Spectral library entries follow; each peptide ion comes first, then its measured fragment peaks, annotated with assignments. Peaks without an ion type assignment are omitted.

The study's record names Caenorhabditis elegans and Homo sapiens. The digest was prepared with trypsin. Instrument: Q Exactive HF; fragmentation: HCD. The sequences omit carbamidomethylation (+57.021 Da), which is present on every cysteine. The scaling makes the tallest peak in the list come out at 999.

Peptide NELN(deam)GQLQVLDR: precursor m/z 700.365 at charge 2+
• peak(101.072, 109) "imm(Q)"
• peak(102.055, 176) "imm(E)"
• peak(175.119, 605) "y1"
• peak(201.123, 112) "internal LN(deam)-CO"
• peak(216.098, 733) "a2"
• peak(226.083, 303) "b2-H2O"
• peak(229.119, 60) "internal LN(deam)"
• peak(242.151, 73) "internal QL"
• peak(244.093, 966) "b2"
• peak(290.146, 137) "y2"
• peak(301.115, 116) "internal N(deam)GQ"
• peak(339.166, 59) "b3-H2O"
• peak(340.149, 90) "b3-NH3"
• peak(357.177, 275) "b3"
• peak(403.231, 228) "y3"
• peak(414.200, 75) "internal LN(deam)GQ"
• peak(502.300, 211) "y4"
• peak(578.819, 63) "y10++"
• peak(630.361, 236) "y5"
• peak(743.443, 227) "y6"
• peak(871.509, 92) "y7"
• peak(928.525, 371) "y8"
• peak(997.505, 60) "b9"
• peak(1025.535, 68) "y9-H2O"
• peak(1026.533, 125) "y9-NH3"
• peak(1043.549, 999) "y9"
• peak(1156.632, 342) "y10"
Confidence: confident

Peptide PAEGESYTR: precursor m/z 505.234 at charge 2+
• peak(70.066, 999) "imm(P)"
• peak(74.061, 39) "imm(T)"
• peak(84.045, 67) "imm(E-H2O)"
• peak(102.055, 102) "imm(E)"
• peak(112.088, 33) "imm(R-NH3)"
• peak(136.075, 48) "imm(Y)"
• peak(141.102, 690) "a2"
• peak(158.093, 40) "y1-NH3"
• peak(169.097, 573) "b2"
• peak(173.092, 46) "internal AE-CO"
• peak(175.119, 241) "y1"
• peak(199.072, 40) "internal ES-H2O"
• peak(201.086, 40) "internal AE"
• peak(217.081, 30) "internal ES"
• peak(259.140, 51) "y2-NH3"
• peak(276.165, 31) "y2"
• peak(298.141, 105) "b3"
• peak(355.160, 24) "b4"
• peak(439.230, 27) "y3"
• peak(496.227, 37) "p-H2O++"
• peak(526.263, 155) "y4"
• peak(695.297, 22) "y6-NH3"
• peak(712.328, 354) "y6"
• peak(823.359, 71) "y7-H2O"
• peak(841.371, 463) "y7"
• peak(912.408, 508) "y8"
Confidence: confident

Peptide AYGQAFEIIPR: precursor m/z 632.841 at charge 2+
• peak(101.072, 176) "imm(Q)"
• peak(102.055, 184) "imm(E)"
• peak(120.081, 333) "imm(F)"
• peak(136.076, 999) "imm(Y)"
• peak(175.119, 278) "y1"
• peak(186.088, 229) "internal GQ"
• peak(207.113, 795) "a2"
• peak(235.108, 364) "b2"
• peak(249.123, 117) "internal FE-CO"
• peak(255.145, 134) "y2-NH3"
• peak(257.124, 110) "internal GQA"
• peak(272.172, 463) "y2"
• peak(277.119, 109) "internal FE"
• peak(292.129, 83) "b3"
• peak(349.150, 97) "internal YGQ"
• peak(385.255, 169) "y3"
• peak(404.196, 81) "internal GQAF"
• peak(478.270, 84) "y8-H2O++"
• peak(498.341, 245) "y4"
• peak(627.383, 241) "y5"
• peak(774.451, 425) "y6"
• peak(845.490, 525) "y7"
• peak(973.540, 72) "y8"
• peak(1013.535, 63) "y9-NH3"
• peak(1030.570, 507) "y9"
Confidence: confident

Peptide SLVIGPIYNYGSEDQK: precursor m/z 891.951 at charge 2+
• peak(127.087, 60) "internal GP-CO"
• peak(129.103, 188) "y1-H2O"
• peak(130.086, 125) "y1-NH3"
• peak(136.076, 230) "imm(Y)"
• peak(147.113, 197) "y1"
• peak(155.082, 148) "internal GP"
• peak(173.129, 482) "a2"
• peak(183.150, 252) "internal PI-CO"
• peak(185.165, 310) "internal LV-CO"
• peak(201.123, 999) "b2"
• peak(211.144, 105) "internal PI"
• peak(213.159, 209) "internal LV"
• peak(258.143, 192) "y2-NH3"
• peak(268.165, 121) "internal IGP"
• peak(275.171, 94) "y2"
• peak(278.116, 75) "internal YN"
• peak(282.180, 139) "b3-H2O"
• peak(300.191, 623) "b3"
• peak(390.198, 71) "y3"
• peak(606.272, 105) "y5"
• peak(657.304, 79) "y11++"
• peak(663.297, 234) "y6"
• peak(685.816, 66) "y12++"
• peak(826.359, 170) "y7"
• peak(940.401, 182) "y8"
• peak(1086.440, 49) "y9-NH3"
• peak(1103.466, 252) "y9"
• peak(1313.604, 209) "y11"
• peak(1370.625, 291) "y12"
Confidence: confident

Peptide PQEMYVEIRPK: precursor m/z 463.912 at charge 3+
• peak(101.071, 177) "imm(Q)"
• peak(102.055, 215) "imm(E)"
• peak(129.102, 569) "y1-H2O"
• peak(130.087, 266) "y1-NH3"
• peak(136.076, 999) "imm(Y)"
• peak(147.113, 423) "y1"
• peak(226.120, 338) "b2"
• peak(244.167, 158) "y2"
• peak(355.162, 453) "b3"
• peak(486.200, 322) "b4"
• peak(509.283, 392) "y8-H2O++"
• peak(513.352, 349) "y4"
• peak(642.393, 560) "y5"
• peak(649.261, 132) "b5"
• peak(741.472, 151) "y6"
Confidence: confident